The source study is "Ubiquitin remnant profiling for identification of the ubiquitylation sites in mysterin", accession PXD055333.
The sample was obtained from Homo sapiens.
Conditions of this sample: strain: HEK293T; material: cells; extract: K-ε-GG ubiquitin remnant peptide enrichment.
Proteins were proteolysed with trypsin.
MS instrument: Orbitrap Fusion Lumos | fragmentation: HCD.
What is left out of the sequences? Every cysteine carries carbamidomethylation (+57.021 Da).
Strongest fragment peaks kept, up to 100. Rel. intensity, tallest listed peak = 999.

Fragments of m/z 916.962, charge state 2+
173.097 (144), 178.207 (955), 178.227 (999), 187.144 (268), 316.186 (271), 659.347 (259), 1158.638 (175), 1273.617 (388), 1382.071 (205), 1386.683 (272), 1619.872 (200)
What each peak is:
| m/z | ion |
|---|---|
| 659.347 | y5 |
| 1273.617 | y9 |
| 1386.683 | y10 +L |
| 316.186 | b3 +TIT |
| 187.144 | a2 |
Rank 1: TITMLDEQK(gg)EQLNR, probability 90%
PTMs: a diglycine remnant of ubiquitin on K9 | Calculated mass: 1831.9098 Da | Backbone bonds with an ion: 4 of 13 | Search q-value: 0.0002 | Source protein: Synaptosomal-associated protein 23 (SNAP23, O00161) | Residues: 41-54 | Measured neutral mass: 1831.909 Da